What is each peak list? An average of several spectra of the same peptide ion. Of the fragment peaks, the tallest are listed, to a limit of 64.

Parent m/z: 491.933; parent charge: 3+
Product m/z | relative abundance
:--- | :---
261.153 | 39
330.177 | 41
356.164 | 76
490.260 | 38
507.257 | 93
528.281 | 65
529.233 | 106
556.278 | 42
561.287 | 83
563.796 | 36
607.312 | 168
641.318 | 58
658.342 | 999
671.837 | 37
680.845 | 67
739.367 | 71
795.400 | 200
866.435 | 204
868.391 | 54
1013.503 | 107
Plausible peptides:
1) LFSLFAHPAESVR [0.99]
Formula: C69H104N18O18; Theoretical neutral mass: 1472.7776 Da
Labelled peaks: y6 658.342; y8 866.435; y7 795.400; y11(2+) 607.312; y9 1013.503; y9(2+) 507.257; y5 561.287; int. FAH 356.164; y12(2+) 680.845; y6-17 641.318; b3-18 330.177; b2 261.153; y4 490.260; y12-18(2+) 671.837; y10(2+) 563.796

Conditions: The sample was prepared from Zea mays. Which fragmentation method? CID.